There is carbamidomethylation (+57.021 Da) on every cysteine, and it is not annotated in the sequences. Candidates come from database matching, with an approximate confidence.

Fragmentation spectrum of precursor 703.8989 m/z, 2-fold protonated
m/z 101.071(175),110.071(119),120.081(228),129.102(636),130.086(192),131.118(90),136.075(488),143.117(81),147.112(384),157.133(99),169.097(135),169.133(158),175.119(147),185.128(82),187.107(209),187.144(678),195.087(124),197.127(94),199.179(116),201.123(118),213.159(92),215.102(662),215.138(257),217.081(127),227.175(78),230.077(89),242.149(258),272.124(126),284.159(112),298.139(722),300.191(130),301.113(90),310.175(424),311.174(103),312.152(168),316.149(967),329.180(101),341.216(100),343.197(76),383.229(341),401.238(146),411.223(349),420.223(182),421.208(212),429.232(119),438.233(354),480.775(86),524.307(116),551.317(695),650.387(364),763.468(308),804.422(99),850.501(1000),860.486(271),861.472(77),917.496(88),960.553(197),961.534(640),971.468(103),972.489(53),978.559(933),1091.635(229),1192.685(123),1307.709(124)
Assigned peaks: 147.112 -> y_1+; 310.175 -> y_2+; 438.233 -> y_3+; 551.317 -> y_4+; 650.387 -> y_5+; 763.468 -> y_6+; 850.501 -> y_7+; 978.559 -> y_8+; 1091.635 -> y_9+; 1192.685 -> y_10+; 1307.709 -> y_11+; 215.102 -> b_2+; 316.149 -> b_3+; 429.232 -> b_4+; 129.102 -> y_1-H2O+; 130.086 -> y_1-NH3+; 420.223 -> y_3-H2O+; 421.208 -> y_3-NH3+; 960.553 -> y_8-H2O+; 961.534 -> y_8-NH3+; 480.775 -> y_8-H2O++; 298.139 -> b_3-H2O+; 411.223 -> b_4-H2O+; 187.107 -> a_2+; 401.238 -> a_4+; 187.144 -> int. TI-CO; 197.127 -> int. TI-H2O; 201.123 -> int. SL; 213.159 -> int. LV; 215.138 -> int. TI; 217.081 -> int. DT; 242.149 -> int. IQ; 300.191 -> int. SLV; 329.180 -> int. IQS; 341.216 -> int. VLQ; 343.197 -> int. TIQ; 101.071 -> immonium Q; 136.075 -> immonium Y
Candidates, best first:
1. VDTIQSLVLQYK | 99%
Chemical formula: C64H107N15O20; Matched intensity: 80%; Species: Nasonia vitripennis; Observed mass: 1405.783 Da

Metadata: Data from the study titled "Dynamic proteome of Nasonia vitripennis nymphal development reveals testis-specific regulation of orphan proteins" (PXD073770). Sample from Nasonia vitripennis. Proteolytic enzyme: trypsin. Note that the instrument was Q Exactive HF.